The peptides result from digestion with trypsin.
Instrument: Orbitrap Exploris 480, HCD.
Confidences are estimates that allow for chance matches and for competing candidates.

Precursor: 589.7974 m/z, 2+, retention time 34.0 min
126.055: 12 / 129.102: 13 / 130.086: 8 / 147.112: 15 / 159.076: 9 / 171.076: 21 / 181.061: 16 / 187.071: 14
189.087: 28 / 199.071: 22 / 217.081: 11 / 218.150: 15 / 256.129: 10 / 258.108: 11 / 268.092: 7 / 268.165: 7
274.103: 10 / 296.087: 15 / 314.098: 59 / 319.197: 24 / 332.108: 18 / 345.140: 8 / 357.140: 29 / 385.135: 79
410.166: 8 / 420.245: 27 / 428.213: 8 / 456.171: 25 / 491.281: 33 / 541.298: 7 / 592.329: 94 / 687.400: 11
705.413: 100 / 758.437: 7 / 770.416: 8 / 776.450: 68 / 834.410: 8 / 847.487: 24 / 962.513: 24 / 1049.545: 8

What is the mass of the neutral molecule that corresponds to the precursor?
Result 1177.580 Da; calc: (m/z − 1.00728) × 2.

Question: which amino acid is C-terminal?
That is lysine (K).

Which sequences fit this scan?
ESDAALTATTAK (very high, 99%)

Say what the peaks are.
- y1-H2O, 129.102
- y1-NH3, 130.086
- y1, 147.112
- DA-CO internal, 159.076
- DA internal, 187.071
- a2, 189.087
- b2-H2O, 199.071
- b2, 217.081
- y2, 218.150
- DAA internal, 258.108
- SDA internal, 274.103
- b3-H2O, 314.098
- y3, 319.197
- b3, 332.108
- SDAA internal, 345.140
- b4-H2O, 385.135
- y4, 420.245
- b5-H2O, 456.171
- y5, 491.281
- y6, 592.329
- y7-H2O, 687.400
- y7, 705.413
- y8-H2O, 758.437
- y8, 776.450
- y9, 847.487
- y10, 962.513
- y11, 1049.545

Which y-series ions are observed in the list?
y1, y2, y3, y4, y5, y6, y7, y8, y9, y10 and y11.